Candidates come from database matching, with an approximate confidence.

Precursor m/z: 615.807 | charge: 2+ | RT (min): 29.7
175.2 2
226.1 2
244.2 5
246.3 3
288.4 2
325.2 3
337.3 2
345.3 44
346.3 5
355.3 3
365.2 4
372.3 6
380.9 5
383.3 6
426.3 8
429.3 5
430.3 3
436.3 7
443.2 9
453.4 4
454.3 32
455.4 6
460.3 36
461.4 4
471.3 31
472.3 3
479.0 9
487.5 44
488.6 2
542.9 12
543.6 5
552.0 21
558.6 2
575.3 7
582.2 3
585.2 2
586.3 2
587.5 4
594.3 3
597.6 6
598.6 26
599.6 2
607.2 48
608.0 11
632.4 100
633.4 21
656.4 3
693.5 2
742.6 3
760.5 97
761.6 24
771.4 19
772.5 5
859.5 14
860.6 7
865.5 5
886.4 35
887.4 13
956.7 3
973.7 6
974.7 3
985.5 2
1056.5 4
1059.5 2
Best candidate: GAENVKGDDVAR - 0.99
Modified residues: none; Molecular formula: C49H83N17O20; Calculated monoisotopic mass: 1229.6000 Da; Cleavages seen: 10 of 11; Peptide ends: one end was not made by the enzyme; Residues the ladder does not order: G1-A2
Identified fragments:
175.2 2 y(1)
226.1 2 ?
244.2 5 ?
246.3 3 y(2)
288.4 2 ?
325.2 3 ?
337.3 2 ?
345.3 44 y(3)
346.3 5 ?
355.3 3 b(4)-NH3
365.2 4 ?
372.3 6 b(4)
380.9 5 ?
383.3 6 ?
426.3 8 ?
429.3 5 ?
430.3 3 ?
436.3 7 ?
443.2 9 a(5) or y(4)-NH3
453.4 4 b(5)-H2O
454.3 32 b(5)-NH3
455.4 6 b(5)-NH3 iso1
460.3 36 y(4)
461.4 4 y(4) iso1
471.3 31 b(5)
472.3 3 b(5) iso1
479.0 9 ?
487.5 44 y(9)(2+)
488.6 2 ?
542.9 12 y(10)-H2O(2+)
543.6 5 ?
552.0 21 y(10)(2+)
558.6 2 ?
575.3 7 y(5)
582.2 3 ?
585.2 2 ?
586.3 2 ?
587.5 4 ?
594.3 3 ?
597.6 6 ?
598.6 26 ?
599.6 2 ?
607.2 48 precursor-H2O(2+)
608.0 11 ?
632.4 100 y(6)
633.4 21 y(6) iso1
656.4 3 b(7)
693.5 2 ?
742.6 3 ?
760.5 97 y(7)
761.6 24 y(7) iso1
771.4 19 b(8)
772.5 5 b(8) iso1
859.5 14 y(8)
860.6 7 y(8) iso1
865.5 5 ?
886.4 35 b(9)
887.4 13 b(9) iso1
956.7 3 ?
973.7 6 y(9)
974.7 3 y(9) iso1
985.5 2 b(10)
1056.5 4 b(11)
1059.5 2 ?

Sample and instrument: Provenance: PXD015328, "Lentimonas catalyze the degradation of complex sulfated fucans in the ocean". Sample details: organism: Lentimonas sp; material: cells; extract: soluble proteins, in-gel tryptic digest. Protease for the digest: trypsin. Data were collected with CID fragmentation on LTQ Orbitrap. MS2 resolution: low (0.5 m/z tolerance).